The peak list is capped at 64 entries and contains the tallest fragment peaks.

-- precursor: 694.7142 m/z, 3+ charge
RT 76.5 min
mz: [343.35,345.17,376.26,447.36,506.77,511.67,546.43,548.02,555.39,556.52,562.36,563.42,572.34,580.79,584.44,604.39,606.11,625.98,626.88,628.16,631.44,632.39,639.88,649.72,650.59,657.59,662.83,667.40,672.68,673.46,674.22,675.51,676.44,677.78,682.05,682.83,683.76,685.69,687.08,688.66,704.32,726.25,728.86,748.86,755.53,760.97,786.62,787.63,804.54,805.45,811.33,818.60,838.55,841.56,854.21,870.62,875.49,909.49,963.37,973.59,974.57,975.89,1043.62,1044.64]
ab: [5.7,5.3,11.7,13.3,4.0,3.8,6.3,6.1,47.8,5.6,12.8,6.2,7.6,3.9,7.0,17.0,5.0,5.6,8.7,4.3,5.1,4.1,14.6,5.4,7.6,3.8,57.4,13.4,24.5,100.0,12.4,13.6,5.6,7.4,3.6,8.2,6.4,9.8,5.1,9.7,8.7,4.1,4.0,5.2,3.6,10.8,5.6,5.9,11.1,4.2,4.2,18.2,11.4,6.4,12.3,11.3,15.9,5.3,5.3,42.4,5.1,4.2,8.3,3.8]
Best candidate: (tmt)-IPM(ox)SLGEPHAELDAK(tmt) [very high]
Chemical formula: C86[13C]8H154N20[15N]2O28S
Calculated monoisotopic mass: 2081.1233 Da
Precursor mass error: -1.2 ppm
Bonds covered: 9 of 14
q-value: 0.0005
Protein match: PIH1 domain-containing protein 1 (PIH1D1, Q9NWS0)
Species: Homo sapiens
Peak identities: b1 at 343.35, y1 at 376.26, y2 at 447.36, y7^2 at 506.77, y8^2 at 555.39, y3 at 562.36, y3+i at 563.42, b9^2 at 604.39, y4 at 675.51, y4+i at 676.44, b11^2 at 704.32, b12^2 at 760.97, y5 at 804.54, y5+i at 805.45, b13^2 at 818.60, b14^2 at 854.21, y14^2 at 870.62, y6 at 875.49, b7 at 973.59, b7+i at 974.57

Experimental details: The sample under study is from Homo sapiens. Sample conditions: fraction: 2. The protein sample was treated with trypsin for digestion. Fragmentation: CID; instrument: Orbitrap Fusion Lumos. Fragment masses are of low resolution, good to about 0.5 m/z.